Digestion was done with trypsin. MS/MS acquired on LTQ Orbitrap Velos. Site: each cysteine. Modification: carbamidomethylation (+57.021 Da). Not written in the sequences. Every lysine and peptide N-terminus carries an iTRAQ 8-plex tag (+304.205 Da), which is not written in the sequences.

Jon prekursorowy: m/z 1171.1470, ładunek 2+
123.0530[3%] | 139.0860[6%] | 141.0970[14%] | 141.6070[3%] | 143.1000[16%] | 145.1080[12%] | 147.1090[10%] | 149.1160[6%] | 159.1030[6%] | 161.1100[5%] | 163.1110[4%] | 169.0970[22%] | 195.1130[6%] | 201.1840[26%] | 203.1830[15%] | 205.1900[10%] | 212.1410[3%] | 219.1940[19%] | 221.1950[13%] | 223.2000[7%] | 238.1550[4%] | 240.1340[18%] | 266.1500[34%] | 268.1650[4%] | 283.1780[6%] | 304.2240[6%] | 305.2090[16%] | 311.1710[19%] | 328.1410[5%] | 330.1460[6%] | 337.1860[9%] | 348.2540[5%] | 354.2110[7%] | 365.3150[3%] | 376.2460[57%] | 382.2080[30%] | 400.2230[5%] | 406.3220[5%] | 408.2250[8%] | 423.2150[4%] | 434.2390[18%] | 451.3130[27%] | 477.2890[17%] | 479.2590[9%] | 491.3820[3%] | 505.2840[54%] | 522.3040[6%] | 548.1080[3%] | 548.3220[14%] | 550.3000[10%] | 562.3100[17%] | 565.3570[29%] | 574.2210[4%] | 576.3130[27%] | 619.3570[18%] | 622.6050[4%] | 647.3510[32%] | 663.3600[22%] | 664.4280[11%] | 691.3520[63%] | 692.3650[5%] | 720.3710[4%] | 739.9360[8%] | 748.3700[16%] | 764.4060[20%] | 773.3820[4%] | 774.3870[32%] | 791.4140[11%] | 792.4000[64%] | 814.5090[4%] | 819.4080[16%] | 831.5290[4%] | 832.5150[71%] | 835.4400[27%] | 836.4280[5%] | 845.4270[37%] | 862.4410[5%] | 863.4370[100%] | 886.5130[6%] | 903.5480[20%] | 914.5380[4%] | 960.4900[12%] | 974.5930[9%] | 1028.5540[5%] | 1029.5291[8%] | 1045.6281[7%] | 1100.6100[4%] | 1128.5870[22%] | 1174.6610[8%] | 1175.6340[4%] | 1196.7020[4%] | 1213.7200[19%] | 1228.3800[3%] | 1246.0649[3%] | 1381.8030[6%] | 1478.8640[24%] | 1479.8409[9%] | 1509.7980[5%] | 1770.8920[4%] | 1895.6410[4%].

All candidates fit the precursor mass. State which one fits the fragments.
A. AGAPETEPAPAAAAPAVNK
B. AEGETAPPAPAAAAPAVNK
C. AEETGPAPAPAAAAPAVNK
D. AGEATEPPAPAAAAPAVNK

AEGETAPPAPAAAAPAVNK (B). Tally of matched b and y ions: 13 for A, 20 for B, 15 for C and 17 for D.

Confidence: 99%
Fragment annotation:
451.3130: y1
565.3570: y2
664.4280: y3
832.5150: y5
903.5480: y6
974.5930: y7
1045.6281: y8
1213.7200: y10
1381.8030: y12
1478.8640: y13
739.9360: y13 2+
376.2460: b1
505.2840: b2
562.3100: b3
691.3520: b4
792.4000: b5
863.4370: b6
960.4900: b7
1128.5870: b9
1509.7980: b14
886.5130: y6-NH3
1196.7020: y10-NH3
774.3870: b5-H2O
845.4270: b6-H2O
348.2540: a1
477.2890: a2
663.3600: a4
764.4060: a5
835.4400: a6
169.0970: internal-AP
195.1130: internal-PP
240.1340: internal-APA
266.1500: internal-APP
268.1650: internal-PAV
311.1710: internal-APAA
337.1860: internal-APPA
382.2080: internal-PAVN
408.2250: internal-PAPAA
434.2390: internal-PPAPA
479.2590: internal-PAPAAA
305.2090: tag ion